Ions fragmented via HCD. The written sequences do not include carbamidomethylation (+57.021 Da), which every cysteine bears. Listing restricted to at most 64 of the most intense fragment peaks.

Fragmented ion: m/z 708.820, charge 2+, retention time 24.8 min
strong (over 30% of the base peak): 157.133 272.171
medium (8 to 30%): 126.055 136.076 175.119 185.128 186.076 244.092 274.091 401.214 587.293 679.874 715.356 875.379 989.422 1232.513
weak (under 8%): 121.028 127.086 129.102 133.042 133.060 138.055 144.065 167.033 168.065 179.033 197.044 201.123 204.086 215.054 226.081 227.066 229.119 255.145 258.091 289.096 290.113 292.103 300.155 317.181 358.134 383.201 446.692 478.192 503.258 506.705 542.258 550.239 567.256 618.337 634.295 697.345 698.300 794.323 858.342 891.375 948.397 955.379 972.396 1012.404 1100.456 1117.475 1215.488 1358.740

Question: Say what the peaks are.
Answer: 175.119 = y1+ +R, 272.171 = y2+ +P, 401.214 = y3+ +E, 587.293 = y4+ +W, 715.356 = y5+ +Q, 875.379 = y6+ +C, 989.422 = y7+ +N, 1117.475 = y8+ +Q, 1232.513 = y9+ +D, 185.128 = b2+ +AL, 300.155 = b3+ +D, 542.258 = b5+ +QN, 255.145 = y2-NH3+, 383.201 = y3-H2O+, 697.345 = y5-H2O+, 972.396 = y7-NH3+, 1100.456 = y8-NH3+, 550.239 = y8-H2O++, 1215.488 = y9-NH3+, 157.133 = a2+, 201.123 = int LD-CO, 229.119 = int LD, 244.092 = int DQ, 289.096 = int CQ, 358.134 = int DQN, 133.042 = imm C(cam)

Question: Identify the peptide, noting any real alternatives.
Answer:
1. ALDQNCQWEPR (prob. 99%)
Looks chimeric with: EDSCQLGYSAGPCMGM[Oxidation]TSR [z=3] - 567.256 = y5+, 698.300 = y6+, 955.379 = y8+, 1012.404 = y9+